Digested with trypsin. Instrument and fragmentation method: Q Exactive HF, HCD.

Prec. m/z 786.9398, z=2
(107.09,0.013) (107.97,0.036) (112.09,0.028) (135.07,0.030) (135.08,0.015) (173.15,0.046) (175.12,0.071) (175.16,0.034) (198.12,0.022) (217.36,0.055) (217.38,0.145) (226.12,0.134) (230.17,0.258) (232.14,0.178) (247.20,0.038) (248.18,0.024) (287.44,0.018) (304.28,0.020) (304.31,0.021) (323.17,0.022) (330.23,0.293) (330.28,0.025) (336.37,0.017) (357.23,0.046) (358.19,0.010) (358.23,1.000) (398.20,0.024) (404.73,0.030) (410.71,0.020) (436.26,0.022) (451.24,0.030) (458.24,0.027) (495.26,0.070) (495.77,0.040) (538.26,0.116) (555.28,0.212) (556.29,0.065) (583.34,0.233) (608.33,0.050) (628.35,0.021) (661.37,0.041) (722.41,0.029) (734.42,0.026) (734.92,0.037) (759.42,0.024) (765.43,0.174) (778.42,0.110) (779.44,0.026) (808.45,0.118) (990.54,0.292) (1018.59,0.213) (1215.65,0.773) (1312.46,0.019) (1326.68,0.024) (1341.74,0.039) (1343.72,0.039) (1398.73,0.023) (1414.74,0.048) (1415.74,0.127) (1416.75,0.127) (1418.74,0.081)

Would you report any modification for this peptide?
Yes, specifically a TMT 6/10/11-plex tag on the N-terminus.

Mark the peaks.
b1 358.23 | y11 1215.65 | a1 330.23 | y9 990.54 | tag ion 230.17 | b3 583.34 | b7 1018.59 | y2 232.14 | y7 765.43 | int PQ 226.12 | b5 808.45 | y5-NH3 538.26 | precursor-NH3(2+) 778.42 | y1 175.12 | y11(2+) 608.33 | y9(2+) 495.77 | b10 1341.74 | imm R-NH3 112.09 | y4 458.24 | int PQP 323.17 | int PQPL 436.26 | int PQ-CO 198.12

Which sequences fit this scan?
[TMT6plex]-QPQPQPLPPEGR (prob. 99%)

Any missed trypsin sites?
None were missed.

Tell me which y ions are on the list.
y1, y2, y4, y7, y9 and y11.